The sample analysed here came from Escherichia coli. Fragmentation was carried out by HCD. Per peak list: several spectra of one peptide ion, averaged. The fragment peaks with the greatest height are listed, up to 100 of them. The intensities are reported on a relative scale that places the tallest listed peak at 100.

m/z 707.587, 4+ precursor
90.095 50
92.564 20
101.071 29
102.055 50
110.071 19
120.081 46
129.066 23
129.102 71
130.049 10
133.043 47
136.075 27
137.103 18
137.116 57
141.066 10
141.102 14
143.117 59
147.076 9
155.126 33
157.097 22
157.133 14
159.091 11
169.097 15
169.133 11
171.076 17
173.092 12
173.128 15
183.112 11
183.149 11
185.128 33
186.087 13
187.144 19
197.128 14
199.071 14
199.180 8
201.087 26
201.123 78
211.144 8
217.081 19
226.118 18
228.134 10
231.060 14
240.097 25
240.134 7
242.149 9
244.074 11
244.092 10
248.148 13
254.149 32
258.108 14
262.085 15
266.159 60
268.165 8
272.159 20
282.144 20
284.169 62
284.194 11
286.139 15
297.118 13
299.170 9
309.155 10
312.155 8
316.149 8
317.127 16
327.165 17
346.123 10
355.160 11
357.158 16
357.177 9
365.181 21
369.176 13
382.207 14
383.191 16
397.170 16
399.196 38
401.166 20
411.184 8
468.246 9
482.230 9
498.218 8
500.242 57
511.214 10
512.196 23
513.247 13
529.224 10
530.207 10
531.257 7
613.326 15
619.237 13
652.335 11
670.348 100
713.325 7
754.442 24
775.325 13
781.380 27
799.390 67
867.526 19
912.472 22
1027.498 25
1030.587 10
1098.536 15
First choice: GVC[Carbamidomethyl]TLEDLAEQGIDDLADIEGLTDEK[Label:13C(6)15N(2)]
Posterior probability: 99%
Elemental formula: C111[13C]6H191N27[15N]2O49S
Theoretical neutral mass: 2826.3208 Da
Matched intensity: 46%
Order not shown by the fragments: G1-V2, T4-L5, E6-D7, L8-L16
Labelled peaks: 101.07 = Imm-Q | 102.06 = Imm-E | 129.10 = a2+ | 133.04 = Imm-C(cam) | 137.12 = y1-H2O+ | 155.13 = y1+ | 157.10 = b2+ | 254.15 = internal GLT-H2O | 266.16 = y2-H2O+ | 272.16 = internal GLT | 284.17 = y2+ | 286.14 = internal GID | 299.17 = internal QGI | 317.13 = b3+ | 327.17 = y6-NH3++ | 346.12 = internal TDE | 399.20 = y3+ | 401.17 = internal GIDD | 482.23 = y4-H2O+ | 500.24 = y4+ | 513.25 = b5-H2O+ | 531.26 = b5+ | 613.33 = y5+ | 652.34 = y6-H2O+ | 670.35 = y6+ | 775.33 = b7+ | 781.38 = y7-H2O+ | 799.39 = y7+ | 912.47 = y8+ | 1027.50 = y9+ | 1098.54 = y10+